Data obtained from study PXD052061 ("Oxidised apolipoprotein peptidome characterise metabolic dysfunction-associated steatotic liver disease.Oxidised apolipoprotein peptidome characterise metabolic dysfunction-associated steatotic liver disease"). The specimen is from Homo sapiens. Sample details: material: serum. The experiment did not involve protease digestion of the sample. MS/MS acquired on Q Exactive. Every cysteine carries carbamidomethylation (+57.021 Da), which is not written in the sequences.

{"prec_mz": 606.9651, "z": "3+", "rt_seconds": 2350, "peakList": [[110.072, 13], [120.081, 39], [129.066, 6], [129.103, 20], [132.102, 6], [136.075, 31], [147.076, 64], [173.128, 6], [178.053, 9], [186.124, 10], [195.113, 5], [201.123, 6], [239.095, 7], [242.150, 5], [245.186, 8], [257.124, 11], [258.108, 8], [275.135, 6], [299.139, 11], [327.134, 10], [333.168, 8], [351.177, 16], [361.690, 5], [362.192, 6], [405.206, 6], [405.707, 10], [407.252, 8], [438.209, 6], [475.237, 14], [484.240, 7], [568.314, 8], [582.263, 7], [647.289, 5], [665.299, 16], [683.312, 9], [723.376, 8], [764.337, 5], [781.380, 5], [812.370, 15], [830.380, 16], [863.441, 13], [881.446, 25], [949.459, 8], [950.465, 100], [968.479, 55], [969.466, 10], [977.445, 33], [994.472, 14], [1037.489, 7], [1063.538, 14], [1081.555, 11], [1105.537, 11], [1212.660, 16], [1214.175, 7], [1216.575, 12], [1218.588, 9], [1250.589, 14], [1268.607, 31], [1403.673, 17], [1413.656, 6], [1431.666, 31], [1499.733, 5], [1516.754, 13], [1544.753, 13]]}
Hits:
#1 NVHSGSTFFKYYLQGA - very high
Mass error: -0.1 ppm
Explained intensity: 53%
Bond coverage: 11 of 15
Source protein: Inter-alpha-trypsin inhibitor heavy chain H4 (ITIH4, Q14624)
Position in protein: 617-632
Organism: Homo sapiens
Neutral mass: 1817.873 Da
Stretches of unproven order: N1-H3, G5-S6, G15-A16
Matched peaks: 147.076 [y2], 120.081 [imm F], 977.445 [b9], 1268.607 [b11], 136.075 [imm Y], 1431.666 [b12], 1403.673 [a12], 665.299 [b7-18], 830.380 [b8], 351.177 [b3], 812.370 [b8-18], 1250.589 [b11-18], 1544.753 [b13], 1516.754 [a13], 110.072 [imm H], 299.139 [int YY-28], 1105.537 [b10], 257.124 [y3-18], 186.124 [a2], 327.134 [int YY], 683.312 [b7], 333.168 [b3-18], 258.108 [y3-17], 568.314 [int KYYL], 949.459 [a9], 582.263 [b6], 438.209 [b4], 275.135 [y3], 1413.656 [b12-18], 129.066 [y2-18], 242.150 [int LQ]